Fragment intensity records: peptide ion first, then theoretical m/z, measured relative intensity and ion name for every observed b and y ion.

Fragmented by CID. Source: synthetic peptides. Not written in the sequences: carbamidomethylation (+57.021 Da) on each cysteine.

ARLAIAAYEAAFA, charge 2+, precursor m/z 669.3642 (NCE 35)
237.123 18 y2
308.160 3 y3
379.198 3 y4
412.267 1 b4
415.748 1 b8++
480.269 6 b9++
508.240 15 y5
515.788 40 b10++
525.351 13 b5
551.306 81 b11++
596.388 13 b6
624.840 100 b12++
633.846 6 y12++
742.341 4 y7
813.378 7 y8
830.488 26 b8
959.531 13 b9
1030.568 15 b10
1101.605 78 b11

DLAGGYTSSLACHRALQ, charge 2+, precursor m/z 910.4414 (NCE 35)
357.177 2 b4
414.198 2 b5
487.299 12 y4
571.790 3 y10++
577.262 4 b6
622.314 5 y11++
624.358 20 y5
667.296 2 b13++
678.309 4 b7
703.846 4 y12++
732.357 11 y13++
745.346 15 b14++
760.867 31 y14++
765.341 3 b8
780.865 44 b15++
784.388 36 y6
796.386 33 y15++
837.407 100 b16++
852.928 58 y16++
855.425 44 y7
965.457 3 b10
968.509 17 y8
1036.495 3 b11
1055.542 22 y9
1142.573 30 y10
1196.525 2 b12
1243.621 28 y11
1333.584 8 b13
1406.685 3 y12
1463.706 3 y13
1489.685 2 b14
1520.727 5 y14
1591.765 2 y15
1673.806 1 b16

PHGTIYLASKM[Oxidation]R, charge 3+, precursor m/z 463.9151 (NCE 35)
235.119 37 b2
269.144 5 y4++
304.663 5 y5++
322.154 5 y2
427.232 11 b8++
442.737 100 y7++
450.249 5 y3
537.281 21 y4
549.802 5 y9++
578.313 89 y10++
608.318 26 y5
646.843 37 y11++
669.336 11 b6

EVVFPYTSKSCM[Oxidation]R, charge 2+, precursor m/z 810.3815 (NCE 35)
328.187 11 b3
443.199 5 y7++
475.255 5 b4
482.185 5 y3
524.731 7 y8++
569.217 18 y4
572.308 4 b5
573.258 54 y9++
646.792 54 y10++
649.808 2 b11++
696.326 29 y11++
697.312 14 y5
735.371 21 b6
745.860 4 y12++
784.344 16 y6
885.392 12 y7
1048.455 11 y8
1051.546 4 b9
1145.508 100 y9
1292.576 14 y10
1391.645 4 y11

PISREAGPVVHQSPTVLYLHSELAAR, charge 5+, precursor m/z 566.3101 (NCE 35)
211.144 6 b2
317.193 4 y3
327.682 4 b6++
356.193 4 b7++
381.880 16 b11+++
392.209 24 y7++
404.719 4 b8++
424.575 57 y11+++
430.277 10 y4
448.751 12 y8++
453.577 57 b13+++
454.277 76 b4
485.928 8 b14+++
490.609 55 y13+++
503.788 14 b10++
519.619 10 y14+++
530.283 27 y9++
552.634 8 b16+++
559.320 100 y5
572.317 24 b11++
586.825 31 y10++
590.328 6 b17+++
607.992 12 y16+++
636.346 24 b12++
641.015 4 y17+++
644.683 4 b18+++
646.352 47 y6
654.357 4 b6
674.037 2 y18+++
679.862 41 b13++
682.377 2 b19+++
686.883 8 y12++
706.388 10 y19+++
711.378 8 b7
725.395 6 y20+++
728.389 4 b14++
735.409 51 y13++
749.074 4 y21+++
757.074 4 b21+++
778.913 61 b15++
783.411 22 y7
792.089 2 y22+++
800.089 6 b22+++
828.447 25 b16++
837.783 4 b23+++
842.954 8 y15++
844.122 4 y23+++
861.462 6 b24+++
884.989 10 b17++
885.141 20 b25+++
896.495 6 y8
907.500 6 b9
911.484 4 y16++
966.521 14 b18++
1006.568 14 b10
1059.558 6 y9
1172.642 2 y10

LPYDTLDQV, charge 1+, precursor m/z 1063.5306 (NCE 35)
361.172 1 y3
374.207 4 b3
489.234 15 b4
575.304 3 y5
590.282 20 b5
690.330 5 y6
703.366 22 b6
818.393 100 b7
853.394 6 y7
946.452 58 b8
950.447 14 y8

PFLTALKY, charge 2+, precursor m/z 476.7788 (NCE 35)
182.081 19 y1
245.128 56 b2
310.176 19 y2
358.213 28 b3
386.242 6 b7++
423.260 11 y3
459.260 17 b4
494.297 13 y4
530.297 19 b5
595.345 52 y5
643.381 60 b6
708.429 100 y6
771.476 27 b7
855.497 19 y7

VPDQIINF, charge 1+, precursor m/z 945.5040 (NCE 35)
312.155 15 b3
393.213 5 y3
440.214 25 b4
506.297 8 y4
553.298 91 b5
634.356 12 y5
666.382 100 b6
749.383 18 y6
780.425 73 b7
846.436 11 y7

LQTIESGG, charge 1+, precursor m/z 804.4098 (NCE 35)
242.150 13 b2
343.198 25 b3
349.135 9 y4
456.282 51 b4
462.219 27 y5
563.267 83 y6
585.324 100 b5
672.356 74 b6
691.326 6 y7
729.378 73 b7

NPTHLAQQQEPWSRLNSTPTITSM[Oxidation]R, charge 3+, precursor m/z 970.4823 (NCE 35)
409.186 2 y3
411.213 2 y7++
450.210 8 b4
510.234 4 y4
563.294 13 b5
618.816 2 y11++
634.331 8 b6
696.867 6 y12++
724.366 4 y6
740.383 10 y13++
759.360 4 b13++
762.389 12 b7
821.419 25 y7
833.422 4 y14++
837.411 8 b14++
881.949 87 y15++
890.448 12 b8
893.953 37 b15++
922.466 13 y8
946.470 13 y16++
950.974 19 b16++
994.490 6 b17++
1009.498 10 y9
1010.499 13 y17++
1018.506 10 b9
1045.014 15 b18++
1074.529 23 y18++
1123.541 6 y10
1138.558 35 y19++
1144.064 4 b20++
1147.549 29 b10
1174.077 100 y20++
1200.606 8 b21++
1230.619 71 y21++
1236.625 4 y11
1299.148 65 y22++
1349.672 10 y23++
1398.198 2 y24++
1430.681 2 b12

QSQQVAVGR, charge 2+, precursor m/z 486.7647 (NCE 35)
175.119 12 y1
216.098 6 b2
232.140 78 y2
331.209 33 y3
344.156 8 b3
379.219 12 y7++
402.246 100 y4
422.735 7 y8++
472.215 13 b4
501.314 21 y5
571.283 7 b5
629.373 16 y6
642.321 6 b6
741.389 10 b7
757.432 12 y7
798.410 4 b8
844.464 3 y8